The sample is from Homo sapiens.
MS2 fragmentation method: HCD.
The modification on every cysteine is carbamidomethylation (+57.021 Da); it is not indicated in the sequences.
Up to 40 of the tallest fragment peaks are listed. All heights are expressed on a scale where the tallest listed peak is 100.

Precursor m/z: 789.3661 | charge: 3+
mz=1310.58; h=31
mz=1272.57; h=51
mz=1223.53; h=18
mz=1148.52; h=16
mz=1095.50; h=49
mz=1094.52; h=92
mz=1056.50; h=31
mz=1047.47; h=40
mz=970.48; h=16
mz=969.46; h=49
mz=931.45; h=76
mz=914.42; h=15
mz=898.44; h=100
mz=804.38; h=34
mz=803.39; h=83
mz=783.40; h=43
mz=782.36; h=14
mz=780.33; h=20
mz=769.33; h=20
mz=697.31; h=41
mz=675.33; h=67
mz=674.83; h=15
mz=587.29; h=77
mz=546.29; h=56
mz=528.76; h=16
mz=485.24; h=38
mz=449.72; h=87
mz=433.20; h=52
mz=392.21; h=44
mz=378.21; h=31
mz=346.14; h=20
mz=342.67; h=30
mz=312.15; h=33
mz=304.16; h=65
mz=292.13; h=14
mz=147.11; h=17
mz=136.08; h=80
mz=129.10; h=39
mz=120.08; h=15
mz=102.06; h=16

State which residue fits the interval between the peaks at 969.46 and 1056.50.
The residue matching the gap of 87.04 is serine (S), residue mass 87.03.

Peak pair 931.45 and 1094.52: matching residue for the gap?
Spacing 163.07 -> tyrosine (Y), residue mass 163.06.

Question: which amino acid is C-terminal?
Glutamate (E)

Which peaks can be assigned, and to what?
304.16 → y2+ +RE
433.20 → y3+ +E
546.29 → y4+ +L
675.33 → y5+ +E
803.39 → y6+ +Q
931.45 → y7+ +Q
1094.52 → y8+ +Y
1223.53 → y9+ +E
1310.58 → y10+ +S
587.29 → b6+
342.67 → b7++ +P
783.40 → b8+ +V
392.21 → b8++
898.44 → b9+ +D
449.72 → b9++
969.46 → b10+ +A
485.24 → b10++
1056.50 → b11+ +S
528.76 → b11++
1272.57 → b13+ +SE
782.36 → b15++ +YQ
914.42 → y7-NH3+
292.13 → internal YQ
312.15 → internal PVD
102.06 → Imm-E
136.08 → Imm-Y

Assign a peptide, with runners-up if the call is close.
RQTSGGPVDASSEYQQELERE
Confidence: 0.99

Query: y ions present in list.
y2, y3, y4, y5, y6, y7, y8, y9 and y10.

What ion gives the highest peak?
m/z 898.44 corresponds to b9+, i.e. the first 9 residues (RQTSGGPVD), charge 1+.